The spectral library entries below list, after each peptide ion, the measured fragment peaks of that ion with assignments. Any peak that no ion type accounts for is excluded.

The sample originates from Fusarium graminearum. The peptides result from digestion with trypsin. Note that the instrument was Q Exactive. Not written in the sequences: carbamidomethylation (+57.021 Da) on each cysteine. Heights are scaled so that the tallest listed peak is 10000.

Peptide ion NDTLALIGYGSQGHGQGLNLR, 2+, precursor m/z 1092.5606
```text
mass=175.120;height=498 y1
mass=215.140;height=320 internal-TL
mass=230.078;height=1032 b2
mass=286.177;height=479 internal-TLA
mass=303.131;height=362 a3
mass=312.156;height=285 internal-DTL-H2O
mass=313.115;height=1624 b3-H2O
mass=330.167;height=258 internal-DTL
mass=331.126;height=1261 b3
mass=399.261;height=291 internal-TLAL
mass=401.203;height=441 internal-DTLA
mass=402.248;height=547 y3
mass=426.198;height=1362 b4-H2O
mass=427.188;height=399 b4-NH3
mass=444.209;height=1069 b4
mass=487.252;height=255 a5
mass=497.237;height=717 b5-H2O
mass=498.222;height=912 b5-NH3
mass=515.247;height=3245 b5
mass=572.355;height=983 y5
mass=600.338;height=401 a6
mass=610.317;height=795 b6-H2O
mass=611.308;height=959 b6-NH3
mass=628.333;height=1908 b6
mass=722.362;height=807 y14++
mass=741.416;height=407 b7
mass=757.434;height=1772 y7
mass=778.899;height=812 y15++
mass=835.441;height=558 y16++
mass=870.966;height=441 y17++
mass=894.492;height=952 y8
mass=951.514;height=1394 y9
mass=1079.582;height=540 y10
mass=1083.555;height=318 parent-H2O++
mass=1166.603;height=910 y11
mass=1223.625;height=3147 y12
mass=1386.698;height=1842 y13
mass=1425.707;height=343 y14-H2O
mass=1426.689;height=770 y14-NH3
mass=1427.709;height=539 b14
mass=1443.714;height=10000 y14
mass=1556.803;height=4143 y15
mass=1669.889;height=1968 y16
mass=1740.922;height=1387 y17
```
Posterior probability: 0.99

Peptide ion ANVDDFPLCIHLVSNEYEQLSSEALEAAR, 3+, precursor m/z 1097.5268
```text
mass=246.156;height=529 y2
mass=285.156;height=1069 b3
mass=317.194;height=1299 y3
mass=330.129;height=825 internal-VDD
mass=331.125;height=993 internal-SNE
mass=400.187;height=435 b4
mass=446.236;height=1237 y4
mass=484.261;height=714 internal-PLCI
mass=498.185;height=805 b5-NH3
mass=515.211;height=1234 b5
mass=559.322;height=1586 y5
mass=621.321;height=1188 internal-PLCIH
mass=630.359;height=2749 y6
mass=662.283;height=1412 b6
mass=734.402;height=1689 internal-PLCIHL
mass=759.397;height=1483 y7
mass=846.432;height=3916 y8
mass=933.466;height=10000 y9
mass=1046.548;height=4189 y10
mass=1157.576;height=872 y11-NH3
mass=1174.611;height=3635 y11
mass=1303.652;height=3057 y12
mass=1315.152;height=3215 y23++
mass=1388.680;height=1376 y24++
mass=1395.684;height=686 b12
mass=1466.714;height=1379 y13
mass=1494.740;height=1122 b13
mass=1503.725;height=1272 y26++
mass=1796.835;height=3516 y16
mass=1895.905;height=1360 y17
```
Posterior probability: 0.99

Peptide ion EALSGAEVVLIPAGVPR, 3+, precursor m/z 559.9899
```text
mass=141.103;height=417 internal-PA-CO
mass=169.098;height=579 internal-PA
mass=173.093;height=310 a2
mass=175.120;height=167 y1
mass=183.077;height=180 b2-H2O
mass=201.088;height=478 b2
mass=213.160;height=138 internal-VL
mass=226.119;height=379 internal-PAG
mass=255.146;height=1062 y2-NH3
mass=258.109;height=148 internal-GAE
mass=272.172;height=497 y2
mass=282.183;height=313 internal-IPA
mass=296.161;height=134 b3-H2O
mass=298.680;height=2070 y6++
mass=300.157;height=153 internal-AEV
mass=325.188;height=492 internal-PAGV
mass=345.141;height=347 internal-SGAE
mass=357.177;height=166 internal-GAEV
mass=383.193;height=176 b4-H2O
mass=428.263;height=1242 y4
mass=440.214;height=275 b5-H2O
mass=458.226;height=201 b5
mass=499.300;height=1652 y5
mass=511.253;height=497 b6-H2O
mass=529.261;height=294 b6
mass=579.329;height=247 y6-NH3
mass=596.353;height=10000 y6
mass=640.295;height=849 b7-H2O
mass=658.305;height=815 b7
mass=709.438;height=997 y7
mass=729.378;height=178 a8
mass=739.365;height=810 b8-H2O
mass=757.375;height=1220 b8
mass=822.522;height=818 y8
mass=838.430;height=394 b9-H2O
mass=856.443;height=728 b9
mass=921.593;height=385 y9
```
Posterior probability: 0.99

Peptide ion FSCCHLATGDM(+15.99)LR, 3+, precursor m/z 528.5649
```text
mass=110.072;height=1165 imm(H)
mass=120.081;height=10000 imm(F)
mass=133.044;height=653 imm(C(cam))
mass=175.119;height=749 y1
mass=207.113;height=1353 a2
mass=223.155;height=248 internal-HL-CO
mass=235.108;height=344 b2
mass=248.071;height=458 internal-SC
mass=251.150;height=349 internal-HL
mass=270.103;height=286 internal-CH-CO
mass=298.097;height=421 internal-CH
mass=346.619;height=284 b5++
mass=371.241;height=878 y3-CH4SO
mass=408.103;height=345 internal-SCC
mass=411.184;height=302 internal-CHL
mass=435.239;height=348 y3
mass=458.129;height=553 internal-CCH
mass=483.263;height=274 y9-CH4SO++
mass=486.270;height=234 y4-CH4SO
mass=515.262;height=392 y9++
mass=543.290;height=903 y5-CH4SO
mass=545.161;height=883 internal-SCCH
mass=563.279;height=475 y10-CH4SO++
mass=595.278;height=351 y10++
mass=607.291;height=694 y5
mass=643.294;height=468 y11-CH4SO++
mass=644.339;height=1714 y6-CH4SO
mass=664.230;height=246 a5
mass=675.291;height=469 y11++
mass=686.809;height=1538 y12-CH4SO++
mass=692.233;height=393 b5
mass=708.333;height=1362 y6
mass=715.375;height=3110 y7-CH4SO
mass=718.808;height=1086 y12++
mass=779.373;height=2306 y7
mass=828.459;height=1656 y8-CH4SO
mass=892.452;height=783 y8
mass=965.515;height=902 y9-CH4SO
mass=1029.510;height=229 y9
mass=1125.549;height=330 y10-CH4SO
```
Posterior probability: 0.99